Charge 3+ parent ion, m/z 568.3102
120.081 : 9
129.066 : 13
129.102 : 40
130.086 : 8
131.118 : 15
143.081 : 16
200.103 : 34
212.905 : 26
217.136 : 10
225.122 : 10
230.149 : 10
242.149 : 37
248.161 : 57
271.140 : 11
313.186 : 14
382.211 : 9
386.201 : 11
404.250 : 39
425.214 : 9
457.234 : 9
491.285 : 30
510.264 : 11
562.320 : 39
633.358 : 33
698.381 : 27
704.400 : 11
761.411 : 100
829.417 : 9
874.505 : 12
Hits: {"LQAAGVSAMIGAAASGVTK": 0.99}
Mods: none
Precursor mass error: +0.2 ppm
Matched intensity: 84%
Bonds covered: 11 of 18
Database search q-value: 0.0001
Observed mass: 1701.909 Da
Residues whose order the peaks leave open: L1-Q2, A4-A8, G16-V17, T18-K19
Assigned peaks: 248.161 is y2, 404.250 is y4, 491.285 is y5, 562.320 is y6, 633.358 is y7, 704.400 is y8, 761.411 is y9, 874.505 is y10, 242.149 is b2, 313.186 is b3, 698.381 is b8, 829.417 is b9, 129.102 is y1-H2O, 130.086 is y1-NH3, 230.149 is y2-H2O, 225.122 is b2-NH3, 129.066 is int AG, 143.081 is int AA, 200.103 is int QA, 271.140 is int QAA

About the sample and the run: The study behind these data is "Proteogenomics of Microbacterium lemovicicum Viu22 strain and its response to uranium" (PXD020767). The sample was prepared from Microbacterium sp. LEw-1055. The sample: strain: Viu22. Digestion: trypsin. Mass spectrometer: Q Exactive HF.